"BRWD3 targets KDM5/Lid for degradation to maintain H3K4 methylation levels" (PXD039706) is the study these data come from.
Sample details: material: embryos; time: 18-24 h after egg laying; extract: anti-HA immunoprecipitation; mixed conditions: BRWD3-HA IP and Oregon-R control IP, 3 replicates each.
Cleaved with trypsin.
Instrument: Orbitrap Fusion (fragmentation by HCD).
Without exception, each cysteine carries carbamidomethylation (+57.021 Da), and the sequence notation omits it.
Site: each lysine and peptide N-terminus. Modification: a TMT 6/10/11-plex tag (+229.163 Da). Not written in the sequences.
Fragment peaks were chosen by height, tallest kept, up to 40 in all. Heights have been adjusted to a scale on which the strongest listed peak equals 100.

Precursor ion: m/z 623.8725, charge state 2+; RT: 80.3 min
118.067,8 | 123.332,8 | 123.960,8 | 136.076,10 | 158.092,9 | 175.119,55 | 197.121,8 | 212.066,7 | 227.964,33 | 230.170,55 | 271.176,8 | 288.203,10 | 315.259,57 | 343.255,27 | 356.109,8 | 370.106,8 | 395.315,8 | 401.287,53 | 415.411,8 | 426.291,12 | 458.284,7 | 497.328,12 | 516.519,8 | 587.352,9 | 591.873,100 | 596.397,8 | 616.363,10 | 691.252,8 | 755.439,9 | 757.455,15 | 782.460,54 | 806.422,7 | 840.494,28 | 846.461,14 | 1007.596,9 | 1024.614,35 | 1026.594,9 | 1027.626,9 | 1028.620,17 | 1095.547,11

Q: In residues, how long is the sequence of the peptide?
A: A total of 9 residues.

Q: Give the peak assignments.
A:
  175.119 y1 +R
  288.203 y2 +L
  401.287 y3 +L
  587.352 y5 +AD
  757.455 y7 +AV
  343.255 b1 +I
  846.461 b6
  158.092 y1-NH3
  271.176 y2-NH3
  840.494 y8-CH4SO
  426.291 b2-CH4SO
  497.328 b3-CH4SO
  596.397 b4-CH4SO
  782.460 b6-CH4SO
  315.259 a1
  591.873 p-CH4SO++
  230.170 tag ion

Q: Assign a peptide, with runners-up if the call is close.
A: IM[+15.9949]AVADLLR, very strong

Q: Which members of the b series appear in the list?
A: b1 and b6.